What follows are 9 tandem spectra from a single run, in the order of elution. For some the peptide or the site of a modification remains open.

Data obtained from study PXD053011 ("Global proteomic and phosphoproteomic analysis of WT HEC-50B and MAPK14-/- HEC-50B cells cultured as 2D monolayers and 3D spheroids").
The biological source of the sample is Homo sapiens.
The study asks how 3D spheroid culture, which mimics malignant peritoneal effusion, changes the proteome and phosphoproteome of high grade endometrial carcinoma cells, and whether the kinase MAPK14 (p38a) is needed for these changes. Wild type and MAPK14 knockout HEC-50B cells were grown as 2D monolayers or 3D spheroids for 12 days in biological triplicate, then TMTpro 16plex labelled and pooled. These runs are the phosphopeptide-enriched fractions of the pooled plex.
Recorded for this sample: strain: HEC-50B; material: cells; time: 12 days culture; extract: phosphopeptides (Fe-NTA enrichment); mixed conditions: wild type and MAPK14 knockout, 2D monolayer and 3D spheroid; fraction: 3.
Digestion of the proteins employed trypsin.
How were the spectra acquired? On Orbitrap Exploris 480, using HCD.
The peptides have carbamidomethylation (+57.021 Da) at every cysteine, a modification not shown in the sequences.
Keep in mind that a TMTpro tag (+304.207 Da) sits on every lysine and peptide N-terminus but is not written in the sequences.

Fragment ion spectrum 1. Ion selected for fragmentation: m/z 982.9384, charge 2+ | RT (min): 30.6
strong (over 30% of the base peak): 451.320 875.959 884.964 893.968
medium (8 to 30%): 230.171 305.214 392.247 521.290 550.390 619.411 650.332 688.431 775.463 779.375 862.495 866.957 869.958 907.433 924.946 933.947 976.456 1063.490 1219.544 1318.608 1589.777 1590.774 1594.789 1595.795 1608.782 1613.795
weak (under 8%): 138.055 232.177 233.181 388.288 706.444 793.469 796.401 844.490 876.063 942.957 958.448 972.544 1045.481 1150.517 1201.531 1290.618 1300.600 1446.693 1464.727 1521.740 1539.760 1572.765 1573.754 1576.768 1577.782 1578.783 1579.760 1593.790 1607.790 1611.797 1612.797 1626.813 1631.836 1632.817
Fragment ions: 451.320 y1 +K; 550.390 y2 +V; 392.247 b1 +S; 521.290 b2 +E; 650.332 b3 +E; 779.375 b4 +E; 907.433 b5 +Q; 619.411 y3-H3PO4; 706.444 y4-H3PO4; 793.469 y5-H3PO4; 976.456 b6-H3PO4; 1063.490 b7-H3PO4; 1150.517 b8-H3PO4; 933.947 prec-H3PO4²⁺; 305.214 tag ion
Top hit: SEEEQS[Phospho]SSS[Phospho]VK (0.95)

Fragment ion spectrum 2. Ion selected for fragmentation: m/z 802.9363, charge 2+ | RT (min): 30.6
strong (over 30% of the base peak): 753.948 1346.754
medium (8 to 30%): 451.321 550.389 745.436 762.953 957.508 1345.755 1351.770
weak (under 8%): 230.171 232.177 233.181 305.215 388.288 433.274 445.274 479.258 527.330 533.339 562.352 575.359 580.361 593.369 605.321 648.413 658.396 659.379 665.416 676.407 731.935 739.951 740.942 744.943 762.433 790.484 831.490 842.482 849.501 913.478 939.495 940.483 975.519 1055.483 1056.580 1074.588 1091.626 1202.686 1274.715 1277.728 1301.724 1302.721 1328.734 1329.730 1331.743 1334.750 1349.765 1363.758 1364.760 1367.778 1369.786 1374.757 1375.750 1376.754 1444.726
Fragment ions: 451.321 y1 +K; 550.389 y2 +V; 665.416 y3 +D; 575.359 b2 +NR; 676.407 b3 +T; 1055.483 b6 +PS[Phospho]D; 831.490 y5-H3PO4; 658.396 b3-H2O; 659.379 b3-NH3; 842.482 b5-H3PO4; 957.508 b6-H3PO4; 479.258 b6-H3PO4²⁺; 1056.580 b7-H3PO4; 648.413 a3; 753.948 prec-H3PO4²⁺; 305.215 tag ion
Top hit: NRTPS[Phospho]DVK (0.95)

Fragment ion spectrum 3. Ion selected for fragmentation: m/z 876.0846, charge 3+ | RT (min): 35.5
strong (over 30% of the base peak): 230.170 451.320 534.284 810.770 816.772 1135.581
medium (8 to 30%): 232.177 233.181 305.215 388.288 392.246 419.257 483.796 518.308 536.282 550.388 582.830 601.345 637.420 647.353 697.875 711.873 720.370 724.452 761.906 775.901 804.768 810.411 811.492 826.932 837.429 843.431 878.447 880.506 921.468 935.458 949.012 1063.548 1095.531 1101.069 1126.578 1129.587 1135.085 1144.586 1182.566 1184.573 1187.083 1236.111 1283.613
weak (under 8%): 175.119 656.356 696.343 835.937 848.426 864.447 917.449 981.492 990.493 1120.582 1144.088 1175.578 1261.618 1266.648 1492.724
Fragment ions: 451.320 y1 +K; 550.388 y2 +V; 637.420 y3 +S; 724.452 y4 +S; 811.492 y5 +S; 419.257 b1 +N; 534.284 b2 +D; 483.796 b3²⁺ +K; 696.343 b6²⁺ +S[Phospho]EE; 880.506 y6-H3PO4; 1266.648 y9-H3PO4; 518.308 b4-H3PO4²⁺; 582.830 b5-H3PO4²⁺; 647.353 b6-H3PO4²⁺; 711.873 b7-H3PO4²⁺; 775.901 b8-H3PO4²⁺; 843.431 prec-H3PO4³⁺; 305.215 tag ion
Top hit: NDKS[Phospho]EEEQS[Phospho]SSSVK (0.80); else NDKS[Phospho]EEEQSS[Phospho]SSVK (0.15)
Localization is not certain.

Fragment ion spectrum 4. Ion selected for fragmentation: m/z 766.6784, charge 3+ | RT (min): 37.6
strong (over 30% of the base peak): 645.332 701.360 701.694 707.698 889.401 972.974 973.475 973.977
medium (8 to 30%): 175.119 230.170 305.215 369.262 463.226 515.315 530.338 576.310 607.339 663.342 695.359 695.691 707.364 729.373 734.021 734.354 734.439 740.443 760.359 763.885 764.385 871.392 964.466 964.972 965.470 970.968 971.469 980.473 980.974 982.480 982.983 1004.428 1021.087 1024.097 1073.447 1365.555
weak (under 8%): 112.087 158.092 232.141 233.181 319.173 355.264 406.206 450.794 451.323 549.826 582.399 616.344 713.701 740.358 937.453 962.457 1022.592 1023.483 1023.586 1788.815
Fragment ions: 175.119 y1 +R; 232.141 y2 +G; 319.173 y3 +S; 406.206 y4 +S; 463.226 y5 +G; 576.310 y6 +L; 369.262 b1²⁺ +K; 450.794 b2²⁺ +Y; 515.315 b3²⁺ +E; 158.092 y1-NH3; 645.332 y7-H3PO4; 760.359 y8-H3PO4; 889.401 y9-H3PO4; 1004.428 y10-H3PO4; 549.826 b4-H3PO4²⁺; 607.339 b5-H3PO4²⁺; 729.373 b7-H3PO4²⁺; 734.021 prec-H3PO4³⁺; 112.087 imm(R-NH3); 305.215 tag ion; 734.354 prec-H3PO4³⁺+i
Top hit: KYES[Phospho]DEDS[Phospho]LGSSGR (0.99)

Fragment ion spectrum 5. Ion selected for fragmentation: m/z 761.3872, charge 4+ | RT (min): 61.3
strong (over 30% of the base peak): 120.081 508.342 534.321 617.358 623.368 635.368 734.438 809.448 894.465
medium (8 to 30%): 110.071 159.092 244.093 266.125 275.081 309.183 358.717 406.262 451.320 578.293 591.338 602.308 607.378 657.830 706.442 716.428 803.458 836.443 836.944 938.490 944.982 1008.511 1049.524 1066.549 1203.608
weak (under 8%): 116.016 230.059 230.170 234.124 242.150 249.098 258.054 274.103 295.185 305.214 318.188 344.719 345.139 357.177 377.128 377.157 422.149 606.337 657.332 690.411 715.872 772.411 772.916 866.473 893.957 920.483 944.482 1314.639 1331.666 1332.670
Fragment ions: 451.320 y1 +K; 508.342 y2 +G; 623.368 y3 +D; 809.448 y4 +W; 938.490 y5 +E; 1066.549 y6 +Q; 1203.608 y7 +H; 602.308 y7²⁺; 1331.666 y8 +Q; 715.872 y9²⁺ +V; 772.411 y10²⁺ +L; 836.443 y12²⁺ +GA; 893.957 y13²⁺ +D; 944.482 y14²⁺ +T; 406.262 b1 +T; 534.321 b2 +Q; 635.368 b3 +T; 734.438 b4 +V; 894.465 b5 +C; 1008.511 b6 +N; 606.337 y3-NH3; 920.483 y5-H2O; 1049.524 y6-NH3; 1314.639 y8-NH3; 657.332 y8-H2O²⁺; 657.830 y8-NH3²⁺; 617.358 b3-H2O; 716.428 b4-H2O; 607.378 a3; 706.442 a4; 866.473 a5; 242.150 internal-GAL; 244.093 internal-DGA; 266.125 internal-QH; 274.103 internal-TDG; 275.081 internal-CN; 345.139 internal-TDGA; 357.177 internal-DGAL; 422.149 internal-CNF; 110.071 imm(H); 120.081 imm(F); 159.092 imm(W); 305.214 tag ion; 772.916 y10²⁺+i; 836.944 y12²⁺+i; 944.982 y14²⁺+i; 1332.670 y8+i
Top hit: TQTVCNFTDGALVQHQEWDGK (0.99)

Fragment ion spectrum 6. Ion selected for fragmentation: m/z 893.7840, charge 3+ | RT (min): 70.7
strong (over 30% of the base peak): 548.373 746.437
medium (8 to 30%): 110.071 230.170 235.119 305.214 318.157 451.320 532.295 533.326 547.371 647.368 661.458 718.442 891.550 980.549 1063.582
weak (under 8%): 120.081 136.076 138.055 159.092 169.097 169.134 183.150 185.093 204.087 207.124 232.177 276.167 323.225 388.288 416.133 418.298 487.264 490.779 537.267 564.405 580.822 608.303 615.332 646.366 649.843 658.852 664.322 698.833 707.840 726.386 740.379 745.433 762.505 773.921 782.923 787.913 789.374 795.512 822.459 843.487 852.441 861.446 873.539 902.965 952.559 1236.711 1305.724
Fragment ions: 451.320 y1 +K; 548.373 y2 +P; 661.458 y3 +L; 762.505 y4 +T; 891.550 y5 +E; 418.298 b1 +L; 533.326 b2 +D; 647.368 b3 +N; 746.437 b4 +V; 843.487 b5 +P; 980.549 b6 +H; 490.779 b6²⁺; 873.539 y5-H2O; 1236.711 y8-H2O; 1063.582 b7-H3PO4; 532.295 b7-H3PO4²⁺; 580.822 b8-H3PO4²⁺; 664.322 b9-H3PO4²⁺; 707.840 b10-H3PO4²⁺; 789.374 b11-H3PO4²⁺; 718.442 a4; 952.559 a6; 207.124 internal-PH-CO; 235.119 internal-PH; 416.133 internal-PHT[Phospho]; 110.071 imm(H); 136.076 imm(Y); 305.214 tag ion
Top hit: LDNVPHT[Phospho]PS[Phospho]SYIETLPK (0.75); else LDNVPHT[Phospho]PSS[Phospho]YIETLPK (0.25)
Localization is not certain.

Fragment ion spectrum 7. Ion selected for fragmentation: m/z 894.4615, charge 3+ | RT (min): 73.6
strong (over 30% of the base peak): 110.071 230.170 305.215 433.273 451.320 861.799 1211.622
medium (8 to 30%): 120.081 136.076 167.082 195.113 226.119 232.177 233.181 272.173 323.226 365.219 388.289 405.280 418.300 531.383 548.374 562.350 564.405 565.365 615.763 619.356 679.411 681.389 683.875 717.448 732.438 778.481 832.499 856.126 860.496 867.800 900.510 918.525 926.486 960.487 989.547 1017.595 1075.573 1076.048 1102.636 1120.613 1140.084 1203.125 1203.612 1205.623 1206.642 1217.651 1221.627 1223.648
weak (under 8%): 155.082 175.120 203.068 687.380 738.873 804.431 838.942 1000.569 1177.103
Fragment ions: 451.320 y1 +K; 565.365 y2 +N; 778.481 y4 +NV; 433.273 b1 +Q; 619.356 b2 +W; 732.438 b3 +L; 860.496 b4 +Q; 989.547 b5 +E; 1102.636 b6 +I; 1217.651 b7 +D; 687.380 b8²⁺ +R; 804.431 b10²⁺ +YA; 683.875 y9-H3PO4²⁺; 926.486 y13-H3PO4²⁺; 838.942 b11-H3PO4²⁺; 960.487 b13-H3PO4²⁺; 405.280 a1; 832.499 a4; 861.799 prec-H3PO4³⁺; 136.076 imm(Y); 305.215 tag ion
Top hit: QWLQEIDRYAS[Phospho]ENVNK (0.99)

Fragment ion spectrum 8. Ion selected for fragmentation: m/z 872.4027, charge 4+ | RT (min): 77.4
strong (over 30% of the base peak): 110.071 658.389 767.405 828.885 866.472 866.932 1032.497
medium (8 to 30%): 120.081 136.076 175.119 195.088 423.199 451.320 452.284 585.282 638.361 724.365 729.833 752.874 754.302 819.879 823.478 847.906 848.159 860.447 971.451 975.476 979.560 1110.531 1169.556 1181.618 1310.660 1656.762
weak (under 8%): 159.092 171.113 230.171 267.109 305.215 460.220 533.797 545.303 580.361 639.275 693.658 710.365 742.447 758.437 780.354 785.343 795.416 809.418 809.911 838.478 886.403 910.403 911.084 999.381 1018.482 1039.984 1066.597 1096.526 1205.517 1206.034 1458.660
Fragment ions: 175.119 y1 +R; 545.303 y4 +QLE; 658.389 y5 +L; 860.447 y7 +SD; 975.476 y8 +D; 1032.497 y9 +G; 1169.556 y10 +H; 585.282 y10²⁺; 452.284 b1 +F; 638.361 b2 +W; 767.405 b3 +E; 866.472 b4 +V; 979.560 b5 +I; 1066.597 b6 +S; 1181.618 b7 +D; 1310.660 b8 +E; 724.365 b9²⁺ +H; 752.874 b10²⁺ +G; 809.418 b11²⁺ +I; 866.932 b12²⁺ +D; 1458.660 y13-H3PO4; 729.833 y13-H3PO4²⁺; 780.354 y14-H3PO4²⁺; 828.885 y15-H3PO4²⁺; 886.403 y16-H3PO4²⁺; 971.451 y18-H3PO4²⁺; 1039.984 y19-H3PO4²⁺; 1110.531 b17-H3PO4²⁺; 838.478 a4; 847.906 prec-H3PO4⁴⁺; 171.113 internal-GI; 195.088 internal-HG; 267.109 internal-EH; 423.199 internal-HGID; 110.071 imm(H); 120.081 imm(F); 136.076 imm(Y); 159.092 imm(W); 305.215 tag ion; 848.159 prec-H3PO4⁴⁺+i
Top hit: FWEVISDEHGIDPTGS[Phospho]YHGDSDLQLER (0.98)

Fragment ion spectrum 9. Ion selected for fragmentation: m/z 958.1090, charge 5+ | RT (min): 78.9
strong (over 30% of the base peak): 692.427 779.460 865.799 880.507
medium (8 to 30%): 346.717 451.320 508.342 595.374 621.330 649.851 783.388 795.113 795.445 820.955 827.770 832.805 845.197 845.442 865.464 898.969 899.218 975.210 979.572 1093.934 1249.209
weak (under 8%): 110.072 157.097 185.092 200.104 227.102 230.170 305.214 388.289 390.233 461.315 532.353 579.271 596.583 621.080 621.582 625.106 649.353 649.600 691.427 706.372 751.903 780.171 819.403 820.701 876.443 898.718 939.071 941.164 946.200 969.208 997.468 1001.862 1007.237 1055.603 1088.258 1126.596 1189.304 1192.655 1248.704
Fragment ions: 451.320 y1 +K; 508.342 y2 +G; 595.374 y3 +S; 692.427 y4 +P; 346.717 y4²⁺; 779.460 y5 +S; 390.233 y5²⁺; 880.507 y6 +T; 979.572 y7 +V; 461.315 b1 +R; 532.353 b2 +A; 579.271 b13³⁺; 827.770 b17³⁺; 865.464 b18³⁺ +I; 1248.704 b18-H3PO4²⁺; 157.097 internal-VG; 185.092 internal-PS; 200.104 internal-AQ; 227.102 internal-PE; 110.072 imm(H); 305.214 tag ion; 865.799 b18³⁺+i; 1249.209 b18-H3PO4²⁺+i
Top hit: RAPSVANVGS[Phospho]HCDLSLKIPEISIQDMTAQVTSPSGK (0.50); else RAPSVANVGSHCDLS[Phospho]LKIPEISIQDMTAQVTSPSGK (0.25); else RAPSVANVGSHCDLSLKIPEIS[Phospho]IQDMTAQVTSPSGK (0.05)
Localization is not certain.